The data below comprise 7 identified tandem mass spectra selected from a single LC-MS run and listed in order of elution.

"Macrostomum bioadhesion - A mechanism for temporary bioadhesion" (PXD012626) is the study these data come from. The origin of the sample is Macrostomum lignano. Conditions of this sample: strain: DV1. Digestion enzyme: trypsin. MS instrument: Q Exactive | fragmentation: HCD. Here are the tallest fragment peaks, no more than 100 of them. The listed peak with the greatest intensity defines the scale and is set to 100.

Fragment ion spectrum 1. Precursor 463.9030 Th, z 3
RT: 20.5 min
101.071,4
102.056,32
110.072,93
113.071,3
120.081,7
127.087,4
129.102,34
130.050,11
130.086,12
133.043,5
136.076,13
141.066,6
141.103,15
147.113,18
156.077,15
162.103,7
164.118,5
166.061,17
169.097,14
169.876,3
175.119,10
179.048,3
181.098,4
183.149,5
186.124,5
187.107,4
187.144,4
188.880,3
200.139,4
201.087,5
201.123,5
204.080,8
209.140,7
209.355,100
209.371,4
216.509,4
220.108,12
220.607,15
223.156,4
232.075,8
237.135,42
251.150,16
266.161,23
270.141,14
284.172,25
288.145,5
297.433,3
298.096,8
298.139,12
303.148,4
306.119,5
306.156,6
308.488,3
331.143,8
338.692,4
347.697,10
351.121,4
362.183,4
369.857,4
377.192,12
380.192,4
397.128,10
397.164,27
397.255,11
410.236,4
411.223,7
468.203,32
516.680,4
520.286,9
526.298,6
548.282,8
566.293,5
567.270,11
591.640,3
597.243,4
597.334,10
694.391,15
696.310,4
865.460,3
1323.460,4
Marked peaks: {"y1 +K": 147.113, "y2 +H": 284.172, "y3 +L": 397.255, "y4 +E": 526.298, "y5 +A": 597.334, "y6 +P": 694.391, "y6^2+": 347.697, "b2 +VH": 237.135, "b3 +C[+57.0215]": 397.164, "b4 +A": 468.203, "b5 +V": 567.270, "b6 +E": 696.310, "y1-18": 129.102, "y1-17": 130.086, "y2-18": 266.161, "y6-18^2+": 338.692, "a2": 209.140, "int EPA": 298.139, "int C[+57.0215]AV": 331.143, "int ELH-18": 362.183, "int ELH": 380.192, "int PAEL": 411.223, "int PAELH": 548.282, "immonium E": 102.056, "immonium H": 110.072, "immonium C(cam)": 133.043}
Top candidate: VHC[+57.0215]AVEPAELHK
Probability correct: 0.99
Chemical formula: C60H96N18O18S; Precursor mass error: +0.1 ppm; Bond coverage: 10 of 11; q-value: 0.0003

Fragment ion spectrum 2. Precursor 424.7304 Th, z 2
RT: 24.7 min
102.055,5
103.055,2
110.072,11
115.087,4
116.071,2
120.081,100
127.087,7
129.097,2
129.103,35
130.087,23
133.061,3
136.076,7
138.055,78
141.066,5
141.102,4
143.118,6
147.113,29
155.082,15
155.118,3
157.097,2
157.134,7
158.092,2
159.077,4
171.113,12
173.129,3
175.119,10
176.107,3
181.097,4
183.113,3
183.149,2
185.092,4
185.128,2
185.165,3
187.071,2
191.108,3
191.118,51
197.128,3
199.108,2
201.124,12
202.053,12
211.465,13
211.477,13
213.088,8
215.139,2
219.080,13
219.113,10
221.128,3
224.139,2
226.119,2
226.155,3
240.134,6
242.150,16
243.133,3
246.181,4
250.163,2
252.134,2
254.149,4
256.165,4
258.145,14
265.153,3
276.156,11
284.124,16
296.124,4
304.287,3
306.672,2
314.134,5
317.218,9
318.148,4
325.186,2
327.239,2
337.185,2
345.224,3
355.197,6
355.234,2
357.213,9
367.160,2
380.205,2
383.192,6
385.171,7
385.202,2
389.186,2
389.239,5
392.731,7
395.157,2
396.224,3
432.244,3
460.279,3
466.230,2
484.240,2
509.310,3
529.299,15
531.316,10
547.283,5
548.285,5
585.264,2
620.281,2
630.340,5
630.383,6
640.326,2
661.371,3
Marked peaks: {"y1 +K": 147.113, "y2 +E": 276.156, "y3 +I": 389.239, "y4 +A": 460.279, "y5 +A": 531.316, "y6 +V": 630.383, "b2 +AM[+15.9949]": 219.080, "b3 +V": 318.148, "b4 +A": 389.186, "y1-18": 129.103, "y1-17": 130.087, "y2-18": 258.145, "y7-18^2+": 380.205, "b2-64": 155.082, "b3-64": 254.149, "b4-64": 325.186, "b5-64": 396.224, "b6-64": 509.310, "parent-64^2+": 392.731, "immonium E": 102.055}
Top candidate: AM[+15.9949]VAAIEK
Probability correct: 0.99
Chemical formula: C36H65N9O12S; Precursor mass error: -1.3 ppm; Bond coverage: 6 of 7; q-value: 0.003

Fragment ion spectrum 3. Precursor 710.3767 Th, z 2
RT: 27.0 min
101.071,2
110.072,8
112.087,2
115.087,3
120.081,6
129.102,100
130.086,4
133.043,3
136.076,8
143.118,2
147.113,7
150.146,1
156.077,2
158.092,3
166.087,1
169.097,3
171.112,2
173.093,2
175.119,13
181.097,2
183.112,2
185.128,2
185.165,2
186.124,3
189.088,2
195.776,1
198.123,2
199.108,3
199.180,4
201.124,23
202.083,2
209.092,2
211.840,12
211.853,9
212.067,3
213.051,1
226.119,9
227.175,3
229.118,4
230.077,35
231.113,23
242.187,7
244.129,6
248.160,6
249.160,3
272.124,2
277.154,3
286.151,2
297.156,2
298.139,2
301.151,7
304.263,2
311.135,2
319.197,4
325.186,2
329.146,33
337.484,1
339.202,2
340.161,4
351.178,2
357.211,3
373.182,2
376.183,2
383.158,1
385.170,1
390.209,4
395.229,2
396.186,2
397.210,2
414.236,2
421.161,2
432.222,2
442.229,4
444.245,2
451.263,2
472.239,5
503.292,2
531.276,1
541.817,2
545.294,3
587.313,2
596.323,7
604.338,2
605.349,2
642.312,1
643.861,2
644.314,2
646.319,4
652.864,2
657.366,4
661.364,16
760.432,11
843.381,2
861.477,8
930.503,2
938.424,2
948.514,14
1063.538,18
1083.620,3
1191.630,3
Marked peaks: {"y1 +R": 175.119, "y3 +SQ": 390.209, "y4 +L": 503.292, "y5 +T": 604.338, "y6 +G": 661.364, "y7 +V": 760.432, "y8 +T": 861.477, "y9 +S": 948.514, "y10 +D": 1063.538, "y11 +K": 1191.630, "y11^2+": 596.323, "y12^2+ +I": 652.864, "b2 +DI": 229.118, "b3 +K": 357.211, "b4 +D": 472.239, "y1-17": 158.092, "y2-17": 286.151, "y3-17": 373.182, "y5-17": 587.313, "y9-18": 930.503, "y12-18^2+": 643.861, "b3-18": 339.202, "b6-18": 642.312, "a2": 201.124, "a4": 444.245, "immonium Q": 101.071, "immonium R-17": 112.087}
Top candidate: DIKDSTVGTLSQR
Probability correct: 0.99
Chemical formula: C58H102N18O23; Precursor mass error: +1.6 ppm; Bond coverage: 11 of 12; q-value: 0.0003

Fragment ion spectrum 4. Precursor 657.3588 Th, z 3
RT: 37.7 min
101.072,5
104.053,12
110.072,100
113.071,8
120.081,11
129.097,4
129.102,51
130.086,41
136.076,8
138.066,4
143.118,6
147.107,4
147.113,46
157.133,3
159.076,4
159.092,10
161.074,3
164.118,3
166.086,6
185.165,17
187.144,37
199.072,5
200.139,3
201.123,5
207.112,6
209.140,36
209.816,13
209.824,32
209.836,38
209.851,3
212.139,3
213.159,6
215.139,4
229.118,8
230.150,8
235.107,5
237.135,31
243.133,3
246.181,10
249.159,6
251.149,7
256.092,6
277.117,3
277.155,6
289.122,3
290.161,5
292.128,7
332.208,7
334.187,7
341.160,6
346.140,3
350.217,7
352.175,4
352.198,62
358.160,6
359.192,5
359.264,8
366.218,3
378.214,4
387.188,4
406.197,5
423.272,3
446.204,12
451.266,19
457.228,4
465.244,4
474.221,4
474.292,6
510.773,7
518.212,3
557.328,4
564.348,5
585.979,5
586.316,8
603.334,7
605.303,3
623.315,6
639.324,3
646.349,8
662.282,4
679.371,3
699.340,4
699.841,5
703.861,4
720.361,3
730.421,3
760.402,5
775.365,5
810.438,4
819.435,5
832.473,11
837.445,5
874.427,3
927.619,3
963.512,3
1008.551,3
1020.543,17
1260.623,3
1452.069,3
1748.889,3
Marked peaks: {"y1 +K": 147.113, "y2 +V": 246.181, "y3 +L": 359.264, "y4 +D": 474.292, "y5 +E": 603.334, "y6^2+ +K": 366.218, "y7 +T": 832.473, "y8 +M": 963.512, "y9 +G": 1020.543, "y9^2+": 510.773, "y12^2+ +TGI": 646.349, "y13^2+ +D": 703.861, "y14^2+ +I": 760.402, "y16^3+ +HV": 585.979, "b2 +TL": 215.139, "b3 +H": 352.198, "b4 +V": 451.266, "b5 +I": 564.348, "b6 +D": 679.371, "b8 +TG": 837.445, "y1-18": 129.102, "y1-17": 130.086, "b3-18": 334.187, "b8-18": 819.435, "a2": 187.144, "a4": 423.272, "int TG": 159.076, "int VI-28": 185.165, "int ID-28": 201.123, "int HV-28": 209.140, "int TK-18": 212.139, "int VI": 213.159, "int ID": 229.118, "int TK": 230.150, "int HV": 237.135, "int LH": 251.149, "int LHV": 350.217, "int EDL": 358.160, "int TKE": 359.192, "int IDTG": 387.188, "int EDLV": 457.228, "int HVID": 465.244, "int TKED": 474.221, "immonium M": 104.053, "immonium H": 110.072, "y16^3+ isotope": 586.316}
Top candidate: TLHVIDTGIGMTKEDLVK
Probability correct: 0.99
Chemical formula: C86H148N22O28S; Precursor mass error: -0.4 ppm; Bond coverage: 15 of 17; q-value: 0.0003

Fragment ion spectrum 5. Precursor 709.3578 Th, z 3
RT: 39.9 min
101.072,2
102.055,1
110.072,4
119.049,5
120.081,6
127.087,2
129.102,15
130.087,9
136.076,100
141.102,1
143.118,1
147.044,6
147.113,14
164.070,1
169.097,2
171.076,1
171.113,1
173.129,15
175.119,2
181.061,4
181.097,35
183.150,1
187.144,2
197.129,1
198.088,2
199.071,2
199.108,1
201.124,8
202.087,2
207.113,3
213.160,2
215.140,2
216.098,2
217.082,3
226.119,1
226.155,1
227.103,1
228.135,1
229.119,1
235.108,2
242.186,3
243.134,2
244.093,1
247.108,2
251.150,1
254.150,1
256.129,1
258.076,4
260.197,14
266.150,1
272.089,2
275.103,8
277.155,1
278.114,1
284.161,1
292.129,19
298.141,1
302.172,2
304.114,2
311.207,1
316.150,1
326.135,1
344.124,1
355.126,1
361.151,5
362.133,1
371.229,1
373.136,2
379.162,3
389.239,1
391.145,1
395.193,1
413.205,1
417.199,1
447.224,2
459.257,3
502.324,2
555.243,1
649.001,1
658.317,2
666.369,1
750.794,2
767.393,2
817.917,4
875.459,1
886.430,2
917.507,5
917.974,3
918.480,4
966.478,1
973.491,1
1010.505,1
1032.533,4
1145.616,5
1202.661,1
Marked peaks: {"y1 +K": 147.113, "y2 +I": 260.197, "y3 +E": 389.239, "y4 +L": 502.324, "y8": 917.507, "y8^2+": 459.257, "y9 +D": 1032.533, "y10 +L": 1145.616, "y12^2+ +SV": 666.369, "y14^2+ +DS": 767.393, "y15^2+ +T": 817.917, "y17^2+ +SL": 917.974, "b2 +YQ": 292.129, "b3 +S": 379.162, "y1-18": 129.102, "y1-17": 130.087, "y2-18": 242.186, "y3-18": 371.229, "y18-17^2+": 973.491, "b2-17": 275.103, "b3-18": 361.151, "b3-17": 362.133, "int SL-28": 173.129, "int LT-28": 187.144, "int LT-18": 197.129, "int QS-18": 198.088, "int TD-18": 199.071, "int SL": 201.124, "int VL": 213.160, "int LT": 215.140, "int QS": 216.098, "int TD": 217.082, "int LD": 229.119, "int LE": 243.134, "int SLT-18": 284.161, "int LDS-18": 298.141, "int SLT": 302.172, "int TDS": 304.114, "int LDS": 316.150, "int TDSS": 391.145, "int SLTD": 417.199, "immonium Q": 101.072, "immonium E": 102.055, "immonium Y": 136.076, "y17^2+ isotope": 918.480}
Top candidate: YQSLTDSSVLDSGRDLEIK
Probability correct: 0.99
Chemical formula: C90H148N24O35; Precursor mass error: -1.1 ppm; Bond coverage: 12 of 18; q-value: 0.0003

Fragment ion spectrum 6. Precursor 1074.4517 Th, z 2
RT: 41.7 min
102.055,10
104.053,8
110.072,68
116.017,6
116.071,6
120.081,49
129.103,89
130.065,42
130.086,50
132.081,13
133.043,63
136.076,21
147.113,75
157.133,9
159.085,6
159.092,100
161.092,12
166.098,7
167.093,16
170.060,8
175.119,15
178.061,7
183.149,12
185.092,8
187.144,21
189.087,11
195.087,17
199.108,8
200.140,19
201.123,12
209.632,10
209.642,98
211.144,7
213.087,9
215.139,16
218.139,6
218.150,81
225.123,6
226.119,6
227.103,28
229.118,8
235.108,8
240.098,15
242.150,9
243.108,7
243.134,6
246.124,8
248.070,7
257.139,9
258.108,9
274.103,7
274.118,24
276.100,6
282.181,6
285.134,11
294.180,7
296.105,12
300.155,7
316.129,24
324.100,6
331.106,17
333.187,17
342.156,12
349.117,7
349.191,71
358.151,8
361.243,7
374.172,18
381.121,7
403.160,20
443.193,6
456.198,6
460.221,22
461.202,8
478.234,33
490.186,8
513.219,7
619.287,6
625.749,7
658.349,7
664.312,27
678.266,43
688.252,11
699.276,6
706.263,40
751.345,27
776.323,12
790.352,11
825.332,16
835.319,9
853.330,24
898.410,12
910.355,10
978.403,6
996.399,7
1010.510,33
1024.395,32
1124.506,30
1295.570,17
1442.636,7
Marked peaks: {"y1 +K": 147.113, "y2 +A": 218.150, "y3 +M": 349.191, "y4 +E": 478.234, "y5 +W": 664.312, "y6 +S": 751.345, "y7 +F": 898.410, "y9 +PE": 1124.506, "y11 +GN": 1295.570, "y12 +F": 1442.636, "y13^2+ +H": 790.352, "b2 +TS": 189.087, "b3 +C[+57.0215]": 349.117, "b6 +YGH": 706.263, "b7 +F": 853.330, "b8 +G": 910.355, "b9 +N": 1024.395, "b11^2+ +PE": 625.749, "b12^2+ +F": 699.276, "y1-18": 129.103, "y1-17": 130.086, "y2-18": 200.140, "y2-17": 201.123, "y4-18": 460.221, "y4-17": 461.202, "b3-18": 331.106, "b6-18": 688.252, "b7-18": 835.319, "a2": 161.092, "a6": 678.266, "a7": 825.332, "a9": 996.399, "int GH-28": 167.093, "int GH": 195.087, "int PE-28": 199.108, "int PE": 227.103, "int FS": 235.108, "int SW-28": 246.124, "int SC[+57.0215]": 248.070, "int HF-28": 257.139, "int SW": 274.118, "int HF": 285.134, "int C[+57.0215]Y-28": 296.105, "int WE": 316.129, "int C[+57.0215]Y": 324.100, "int GHF": 342.156, "int YGH": 358.151, "int PEF": 374.172, "int C[+57.0215]YG": 381.121, "int SWE": 403.160, "int HFGN": 456.198, "int PEFSWE": 776.323, "immonium E": 102.055, "immonium M": 104.053, "immonium H": 110.072, "immonium F": 120.081, "immonium C(cam)": 133.043, "immonium Y": 136.076, "immonium W": 159.092}
Top candidate: TSC[+57.0215]YGHFGNPEFSWEMAK
Probability correct: 0.99
Chemical formula: C96H130N24O29S2; Precursor mass error: +0.5 ppm; Bond coverage: 14 of 17; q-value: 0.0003

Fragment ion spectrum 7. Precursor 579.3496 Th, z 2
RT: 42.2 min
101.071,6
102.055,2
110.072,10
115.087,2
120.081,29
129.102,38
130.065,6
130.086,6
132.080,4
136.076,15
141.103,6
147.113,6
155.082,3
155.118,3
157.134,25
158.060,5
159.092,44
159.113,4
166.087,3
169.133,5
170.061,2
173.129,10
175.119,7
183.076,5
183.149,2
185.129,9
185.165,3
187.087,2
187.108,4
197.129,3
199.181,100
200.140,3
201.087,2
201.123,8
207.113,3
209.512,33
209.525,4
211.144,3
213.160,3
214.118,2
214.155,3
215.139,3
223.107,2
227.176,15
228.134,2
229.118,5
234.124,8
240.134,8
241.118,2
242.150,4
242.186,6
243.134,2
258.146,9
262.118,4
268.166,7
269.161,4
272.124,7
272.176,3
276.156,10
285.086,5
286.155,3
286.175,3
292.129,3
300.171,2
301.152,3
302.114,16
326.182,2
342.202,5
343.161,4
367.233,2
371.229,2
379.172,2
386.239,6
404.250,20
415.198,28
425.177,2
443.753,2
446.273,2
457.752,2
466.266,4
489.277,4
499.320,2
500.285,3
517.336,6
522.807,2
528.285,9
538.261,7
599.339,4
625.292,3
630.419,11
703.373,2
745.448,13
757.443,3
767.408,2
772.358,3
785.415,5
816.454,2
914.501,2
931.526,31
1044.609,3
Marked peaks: {"y1 +K": 147.113, "y2 +E": 276.156, "y3 +K": 404.250, "y4 +I": 517.336, "y5 +L": 630.419, "y6 +D": 745.448, "y7 +W": 931.526, "y7^2+": 466.266, "y8 +I": 1044.609, "y8^2+": 522.807, "b2 +II": 227.176, "b4 +WD": 528.285, "y1-18": 129.102, "y1-17": 130.086, "y2-18": 258.146, "y3-18": 386.239, "y4-18": 499.320, "y7-17": 914.501, "y7-17^2+": 457.752, "a2": 199.181, "a4": 500.285, "int DLI": 342.202, "int IKE": 371.229, "int IWD": 415.198, "immonium E": 102.055, "immonium W": 159.092}
Top candidate: IIWDLIKEK
Probability correct: 0.99
Chemical formula: C56H92N12O14; Precursor mass error: -0.8 ppm; Bond coverage: 8 of 8; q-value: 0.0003